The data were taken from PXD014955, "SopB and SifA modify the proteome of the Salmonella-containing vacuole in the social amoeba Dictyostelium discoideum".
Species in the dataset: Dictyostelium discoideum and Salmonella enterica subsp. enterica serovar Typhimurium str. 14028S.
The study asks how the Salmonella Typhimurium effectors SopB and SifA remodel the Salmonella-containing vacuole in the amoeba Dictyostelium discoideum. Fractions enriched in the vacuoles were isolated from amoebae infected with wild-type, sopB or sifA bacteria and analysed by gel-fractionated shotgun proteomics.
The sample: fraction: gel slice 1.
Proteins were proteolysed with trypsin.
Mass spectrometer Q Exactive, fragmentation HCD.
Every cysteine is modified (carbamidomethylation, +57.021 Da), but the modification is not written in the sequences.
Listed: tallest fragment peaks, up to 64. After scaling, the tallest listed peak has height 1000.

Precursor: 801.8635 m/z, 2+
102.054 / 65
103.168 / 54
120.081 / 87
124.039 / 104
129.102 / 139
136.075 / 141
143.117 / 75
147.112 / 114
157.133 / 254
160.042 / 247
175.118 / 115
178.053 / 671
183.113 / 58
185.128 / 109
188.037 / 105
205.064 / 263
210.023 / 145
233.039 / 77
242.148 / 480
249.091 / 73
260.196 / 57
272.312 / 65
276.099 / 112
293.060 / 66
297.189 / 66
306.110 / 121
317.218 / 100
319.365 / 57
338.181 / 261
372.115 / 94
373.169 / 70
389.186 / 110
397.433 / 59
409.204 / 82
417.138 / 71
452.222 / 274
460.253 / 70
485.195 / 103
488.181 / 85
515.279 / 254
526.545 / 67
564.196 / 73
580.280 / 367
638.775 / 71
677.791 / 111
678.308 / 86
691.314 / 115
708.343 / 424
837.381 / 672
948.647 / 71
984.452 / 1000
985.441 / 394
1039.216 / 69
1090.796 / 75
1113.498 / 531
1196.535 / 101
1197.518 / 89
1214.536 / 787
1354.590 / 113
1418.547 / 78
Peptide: IAGM[Oxidation]TEFEQQNYR
ID confidence: confident
Competing matches: none found
Molecular formula: C68H103N19O24S; Monoisotopic mass: 1601.7144 Da; Explained intensity: 61%; Protein: ABC transporter G family member 24 (abcG24, Q54T02); Residues: 703-715; Taxon: Dictyostelium discoideum; Order not fixed by the main ion series: I1-A2
Annotated peaks: E immonium 102.054, F immonium 120.081, Y immonium 136.075, a2 157.133, y1 175.118, b2 185.128, internal GM[Oxidation] 205.064, b3 242.148, internal M[Oxidation]T 249.091, internal AGM[Oxidation] 276.099, internal GM[Oxidation]T 306.110, y2 338.181, b4 389.186, y3 452.222, y4 580.280, y5-NH3 691.314, y5 708.343, y6 837.381, y7 984.452, y8 1113.498, y9-H2O 1196.535, y9-NH3 1197.518, y9 1214.536, y11-CH4SO 1354.590